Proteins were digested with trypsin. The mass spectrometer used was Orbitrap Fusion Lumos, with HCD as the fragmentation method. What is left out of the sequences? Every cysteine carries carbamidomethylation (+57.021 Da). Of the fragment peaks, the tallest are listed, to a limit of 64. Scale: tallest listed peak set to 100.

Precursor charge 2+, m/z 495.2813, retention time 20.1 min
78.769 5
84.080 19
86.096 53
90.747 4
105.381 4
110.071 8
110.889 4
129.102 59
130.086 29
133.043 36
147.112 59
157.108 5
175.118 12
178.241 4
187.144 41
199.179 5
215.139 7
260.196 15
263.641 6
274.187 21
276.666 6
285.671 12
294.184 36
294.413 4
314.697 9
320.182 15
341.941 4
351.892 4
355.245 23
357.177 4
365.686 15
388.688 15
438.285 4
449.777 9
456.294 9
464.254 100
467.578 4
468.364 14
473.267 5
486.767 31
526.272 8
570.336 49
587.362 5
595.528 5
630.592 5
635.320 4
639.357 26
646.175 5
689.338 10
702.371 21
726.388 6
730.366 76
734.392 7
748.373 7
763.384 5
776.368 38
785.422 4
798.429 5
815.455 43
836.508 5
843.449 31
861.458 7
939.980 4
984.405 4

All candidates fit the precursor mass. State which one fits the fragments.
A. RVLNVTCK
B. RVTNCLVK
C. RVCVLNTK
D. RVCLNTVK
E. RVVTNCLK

Choice E, RVVTNCLK.

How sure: confident, 99%
Fragment ions:
147.112,y1
260.196,y2
635.320,y5
734.392,y6
355.245,b3
456.294,b4
570.336,b5
285.671,b5²⁺
730.366,b6
365.686,b6²⁺
843.449,b7
129.102,y1-H2O
130.086,y1-NH3
438.285,b4-H2O
276.666,b5-H2O²⁺
357.177,b6-NH3²⁺
702.371,a6
815.455,a7
486.767,parent-NH3²⁺
84.080,Imm-K-NH3
86.096,Imm-L/I
133.043,Imm-C(cam)